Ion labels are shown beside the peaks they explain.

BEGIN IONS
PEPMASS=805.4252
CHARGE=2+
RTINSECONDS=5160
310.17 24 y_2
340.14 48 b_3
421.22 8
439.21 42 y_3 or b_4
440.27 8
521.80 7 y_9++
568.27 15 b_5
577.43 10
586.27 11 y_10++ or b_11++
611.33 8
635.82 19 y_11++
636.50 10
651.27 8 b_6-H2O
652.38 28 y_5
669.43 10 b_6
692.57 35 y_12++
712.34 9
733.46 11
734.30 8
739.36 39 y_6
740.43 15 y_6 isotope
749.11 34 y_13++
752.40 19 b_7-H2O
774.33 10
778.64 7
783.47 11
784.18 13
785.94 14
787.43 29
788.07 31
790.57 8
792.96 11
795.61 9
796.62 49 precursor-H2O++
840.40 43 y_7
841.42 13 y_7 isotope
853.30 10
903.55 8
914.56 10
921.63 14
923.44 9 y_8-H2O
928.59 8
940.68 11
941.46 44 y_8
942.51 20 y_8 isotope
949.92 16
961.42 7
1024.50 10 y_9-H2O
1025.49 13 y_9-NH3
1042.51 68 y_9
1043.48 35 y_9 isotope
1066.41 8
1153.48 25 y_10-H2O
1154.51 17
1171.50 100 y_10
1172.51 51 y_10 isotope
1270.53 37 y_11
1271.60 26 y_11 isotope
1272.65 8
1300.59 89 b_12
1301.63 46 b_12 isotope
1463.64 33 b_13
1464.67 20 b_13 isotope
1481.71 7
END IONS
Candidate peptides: {"[Acetyl]-ALLVETTTSGREYK": 0.99}
Modified residues: acetylation on the N-terminus
Theoretical neutral mass: 1608.8359 Da
Mass error: -0.0 ppm
Matched intensity: 76%
Backbone bonds with an ion: 11 of 13
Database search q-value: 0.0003
Order not shown by the fragments: G10-E12

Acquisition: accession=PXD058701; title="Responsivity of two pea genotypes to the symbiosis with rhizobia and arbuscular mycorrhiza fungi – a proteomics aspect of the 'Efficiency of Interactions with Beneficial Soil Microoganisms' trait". The sample comes from Lathyrus oleraceus. Sample details: strain: k-3358 (low responsive); material: root; treatment: non-inoculated control; time: 4 weeks growth; medium: non-sterile soil. Protein digestion was performed with trypsin. Fragmentation: CID; instrument: LTQ Orbitrap. Fragments were measured at unit resolution, so match them within 0.5 m/z.